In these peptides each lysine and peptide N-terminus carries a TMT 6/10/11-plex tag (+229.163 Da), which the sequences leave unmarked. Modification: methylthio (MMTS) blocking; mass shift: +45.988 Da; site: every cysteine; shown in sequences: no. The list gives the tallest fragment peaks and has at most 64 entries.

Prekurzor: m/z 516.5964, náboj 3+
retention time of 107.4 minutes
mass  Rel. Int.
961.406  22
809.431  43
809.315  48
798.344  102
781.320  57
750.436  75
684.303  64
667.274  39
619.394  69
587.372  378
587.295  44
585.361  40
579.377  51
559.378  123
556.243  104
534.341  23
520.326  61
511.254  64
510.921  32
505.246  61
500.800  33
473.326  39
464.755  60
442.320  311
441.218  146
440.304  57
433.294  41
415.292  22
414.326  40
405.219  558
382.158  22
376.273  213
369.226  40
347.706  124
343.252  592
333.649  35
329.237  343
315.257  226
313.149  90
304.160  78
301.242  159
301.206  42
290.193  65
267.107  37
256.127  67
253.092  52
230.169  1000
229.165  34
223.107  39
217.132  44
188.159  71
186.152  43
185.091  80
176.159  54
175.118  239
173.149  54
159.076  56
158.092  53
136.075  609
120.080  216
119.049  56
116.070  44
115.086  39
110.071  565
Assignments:
ion	m/z
immonium H	110.071
immonium F	120.080
immonium Y	136.075
y(1)-NH3	158.092
y(1)	175.118
whole tag	230.169
internal DH	253.092
internal HE	267.107
y(2)	304.160
a(1)	315.257
y(5)-H2O++	333.649
b(1)	343.252
b(2)	440.304
y(3)	441.218
p-NH3+++	510.921
y(4)	556.243
a(3)	559.378
b(3)	587.372
y(5)-NH3	667.274
y(5)	684.303
b(4)	750.436
y(6)-NH3	781.320
y(6)	798.344
y(7)	961.406
Peptide: LPFYNQDHER
Match probability: 99%
Alternative assignments: none
Modified residues: only the fixed ones
Calculated mass: 1546.7731 Da
Bonds covered: 9 of 9
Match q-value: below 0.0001
Stretches of unproven order: none

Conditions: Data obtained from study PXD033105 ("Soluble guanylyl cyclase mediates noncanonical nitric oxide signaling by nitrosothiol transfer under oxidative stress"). Species in the dataset: Mus musculus and Rattus norvegicus. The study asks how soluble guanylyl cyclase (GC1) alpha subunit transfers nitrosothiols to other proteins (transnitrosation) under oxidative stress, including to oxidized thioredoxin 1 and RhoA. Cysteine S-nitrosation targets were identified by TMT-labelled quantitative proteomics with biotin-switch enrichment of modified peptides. Protease used: trypsin. Instrument for these spectra: Q Exactive HF.